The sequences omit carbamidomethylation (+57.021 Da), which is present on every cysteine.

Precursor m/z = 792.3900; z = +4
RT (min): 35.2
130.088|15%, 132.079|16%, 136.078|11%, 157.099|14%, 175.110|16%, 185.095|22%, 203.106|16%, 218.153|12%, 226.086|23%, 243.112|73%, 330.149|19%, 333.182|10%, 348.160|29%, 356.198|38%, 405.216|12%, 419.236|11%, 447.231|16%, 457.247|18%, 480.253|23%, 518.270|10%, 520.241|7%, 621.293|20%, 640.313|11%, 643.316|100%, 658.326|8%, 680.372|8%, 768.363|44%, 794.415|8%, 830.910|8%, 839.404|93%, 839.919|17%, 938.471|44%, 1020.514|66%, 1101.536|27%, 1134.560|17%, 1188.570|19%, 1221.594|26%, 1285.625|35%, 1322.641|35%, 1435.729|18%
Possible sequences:
  QQGRVEILANDQGNRTTPSYVAFTDTER 90%
PTMs: none
Chemical formula: C133H212N42O48
Theoretical neutral mass: 3165.5439 Da
Mass error: -4.1 ppm
Bonds covered: 9 of 27
Observed mass: 3165.531 Da
Labelled peaks:
* 405.216 = y3 +TER
* 520.241 = y4 +D
* 621.293 = y5 +T
* 768.363 = y6 +F
* 839.404 = y7 +A
* 938.471 = y8 +V
* 1101.536 = y9 +Y
* 1188.570 = y10 +S
* 1285.625 = y11 +P
* 643.316 = y11(2+)
* 157.099 = int. PS-CO
* 175.110 = int. TT-CO
* 185.095 = int. PS
* 203.106 = int. TT
* 330.149 = int. PSY-H2O
* 348.160 = int. PSY
* 419.236 = int. VAFT
* 447.231 = int. PSYV
* 518.270 = int. PSYVA
* 136.078 = Y immonium

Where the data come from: The sample comes from Homo sapiens. Fragmentation method: HCD.